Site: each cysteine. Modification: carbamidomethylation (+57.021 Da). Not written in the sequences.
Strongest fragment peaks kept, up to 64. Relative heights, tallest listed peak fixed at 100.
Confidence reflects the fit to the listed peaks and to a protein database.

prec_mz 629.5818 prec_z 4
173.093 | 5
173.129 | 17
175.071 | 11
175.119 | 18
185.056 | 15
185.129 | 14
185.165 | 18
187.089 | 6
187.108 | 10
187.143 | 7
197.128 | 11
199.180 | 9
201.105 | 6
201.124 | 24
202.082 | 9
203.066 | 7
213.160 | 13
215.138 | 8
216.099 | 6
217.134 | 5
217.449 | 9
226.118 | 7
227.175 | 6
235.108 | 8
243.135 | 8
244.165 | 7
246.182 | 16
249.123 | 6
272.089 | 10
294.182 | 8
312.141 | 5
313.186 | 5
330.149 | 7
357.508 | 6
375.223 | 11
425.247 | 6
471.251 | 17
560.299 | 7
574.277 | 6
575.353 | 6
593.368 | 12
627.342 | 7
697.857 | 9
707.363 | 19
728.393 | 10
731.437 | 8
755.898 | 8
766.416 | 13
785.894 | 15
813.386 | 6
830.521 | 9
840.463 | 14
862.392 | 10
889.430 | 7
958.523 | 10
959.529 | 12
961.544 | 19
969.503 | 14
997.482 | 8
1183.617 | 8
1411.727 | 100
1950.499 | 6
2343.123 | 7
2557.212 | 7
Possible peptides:
1. DSSVAVSFVIVPMTLESQHIEVK - very likely, 90%
PTMs: none
Precursor error: -2.3 ppm
Backbone bonds with an ion: 9 of 22
From protein: Complement C3 (c3a.2, Q3MU74)
Observed mass: 2514.298 Da
Order taken from the database: D1-S2, S3-I10, P12-M13, T14-L15, S17-Q18, H19-I20, V22-K23
Fragment ions:
173.093 | 5 [?]
173.129 | 17 [?]
175.071 | 11 [a2]
175.119 | 18 [?]
185.056 | 15 [b2-H2O]
185.129 | 14 [?]
185.165 | 18 [?]
187.089 | 6 [?]
187.108 | 10 [?]
187.143 | 7 [?]
197.128 | 11 [?]
199.180 | 9 [?]
201.105 | 6 [?]
201.124 | 24 [?]
202.082 | 9 [?]
203.066 | 7 [b2]
213.160 | 13 [?]
215.138 | 8 [?]
216.099 | 6 [?]
217.134 | 5 [?]
217.449 | 9 [?]
226.118 | 7 [?]
227.175 | 6 [?]
235.108 | 8 [?]
243.135 | 8 [?]
244.165 | 7 [?]
246.182 | 16 [y2]
249.123 | 6 [?]
272.089 | 10 [b3-H2O]
294.182 | 8 [?]
312.141 | 5 [?]
313.186 | 5 [y5++]
330.149 | 7 [int. PMT]
357.508 | 6 [?]
375.223 | 11 [y3]
425.247 | 6 [?]
471.251 | 17 [y12+++]
560.299 | 7 [?]
574.277 | 6 [?]
575.353 | 6 [?]
593.368 | 12 [?]
627.342 | 7 [?]
697.857 | 9 [y12-NH3++]
707.363 | 19 [?]
728.393 | 10 [?]
731.437 | 8 [?]
755.898 | 8 [y13++]
766.416 | 13 [?]
785.894 | 15 [?]
813.386 | 6 [?]
830.521 | 9 [?]
840.463 | 14 [y7]
862.392 | 10 [?]
889.430 | 7 [?]
958.523 | 10 [?]
959.529 | 12 [?]
961.544 | 19 [?]
969.503 | 14 [y8]
997.482 | 8 [?]
1183.617 | 8 [y10]
1411.727 | 100 [y12]
1950.499 | 6 [?]
2343.123 | 7 [?]
2557.212 | 7 [?]

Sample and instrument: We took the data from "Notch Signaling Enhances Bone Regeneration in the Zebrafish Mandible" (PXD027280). Sample source (organism): Danio rerio. Sample details: material: regenerating mandible tissue. Proteins were proteolysed with trypsin. Instrument | Q Exactive HF. The peak lists were processed by MaxQuant, which moves fragments of known charge to their 1+ m/z.